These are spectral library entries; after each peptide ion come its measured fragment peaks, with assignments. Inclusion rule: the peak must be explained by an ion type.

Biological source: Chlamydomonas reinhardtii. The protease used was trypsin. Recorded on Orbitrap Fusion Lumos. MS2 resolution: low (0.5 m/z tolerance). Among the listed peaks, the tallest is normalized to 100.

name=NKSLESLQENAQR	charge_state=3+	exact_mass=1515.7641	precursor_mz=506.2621
m/z;Intensität;Zuordnung
175.1;24;y1
225.2;17;b2-H2O
226.1;24;b2-NH3
243.2;16;b2
286.1;15;y2-NH3
330.3;22;b3 or b6(2+)
364.2;19;y6-H2O(2+)
374.2;25;y3
426.2;18;b4-NH3
471.2;22;y4-NH3
488.2;65;y4
489.3;27;y4 13C
617.4;100;y5
618.4;31;y5 13C
659.3;20;b6
727.4;20;y6-H2O
745.4;48;y6
ID confidence: high, 99%

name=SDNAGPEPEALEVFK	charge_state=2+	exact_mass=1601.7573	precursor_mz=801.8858
m/z;Intensität;Zuordnung
147.1;14;y1
175.1;23;a2
203.2;32;b2
294.2;35;y2
317.1;35;b3
388.1;16;b4
393.3;21;y3
522.3;35;y4
635.3;16;y5
706.4;22;y6
932.5;100;y8
933.5;26;y8 13C
1158.6;22;y10
1159.7;15;y10 13C
1215.6;14;y11
ID confidence: high, 99%